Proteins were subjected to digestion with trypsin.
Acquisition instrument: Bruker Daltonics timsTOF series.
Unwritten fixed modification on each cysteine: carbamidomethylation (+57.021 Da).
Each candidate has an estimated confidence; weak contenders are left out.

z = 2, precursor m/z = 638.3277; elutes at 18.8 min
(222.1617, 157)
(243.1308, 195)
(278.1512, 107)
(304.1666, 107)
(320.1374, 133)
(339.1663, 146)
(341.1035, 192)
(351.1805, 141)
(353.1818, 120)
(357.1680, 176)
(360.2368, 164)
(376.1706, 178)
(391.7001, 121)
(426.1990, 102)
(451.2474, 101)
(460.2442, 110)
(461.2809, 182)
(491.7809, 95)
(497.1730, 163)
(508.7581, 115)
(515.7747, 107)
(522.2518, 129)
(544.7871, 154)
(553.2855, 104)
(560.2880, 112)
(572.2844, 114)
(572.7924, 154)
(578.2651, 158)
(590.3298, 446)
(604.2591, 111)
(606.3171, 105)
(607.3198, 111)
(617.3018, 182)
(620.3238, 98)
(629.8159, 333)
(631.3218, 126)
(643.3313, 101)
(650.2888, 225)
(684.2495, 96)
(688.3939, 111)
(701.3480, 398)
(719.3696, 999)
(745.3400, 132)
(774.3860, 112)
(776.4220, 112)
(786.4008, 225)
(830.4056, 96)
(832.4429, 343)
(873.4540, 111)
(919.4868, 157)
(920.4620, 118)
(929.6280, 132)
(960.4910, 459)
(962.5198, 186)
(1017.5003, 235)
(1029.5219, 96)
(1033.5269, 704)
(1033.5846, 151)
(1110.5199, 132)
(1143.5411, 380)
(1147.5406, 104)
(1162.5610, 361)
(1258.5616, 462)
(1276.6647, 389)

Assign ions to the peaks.
y3 +KGR (360.2368) | y4 +T (461.2809) | y5 +E (590.3298) | y6 +E (719.3696) | y7 +L (832.4429) | y8 +S (919.4868) | y8 2+ (460.2442) | y9 +N (1033.5269) | y10 +E (1162.5610) | b2 +LE (243.1308) | y6-H2O (701.3480) | y6-H2O 2+ (351.1805) | y8-H2O 2+ (451.2474) | y9-NH3 2+ (508.7581) | y10-H2O 2+ (572.7924) | b3-H2O (339.1663) | b4-H2O (426.1990) | precursor-NH3 2+ (629.8159)

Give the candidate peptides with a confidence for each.
LENSLEETKGR
Confidence in the match: 99%

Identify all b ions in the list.
b2.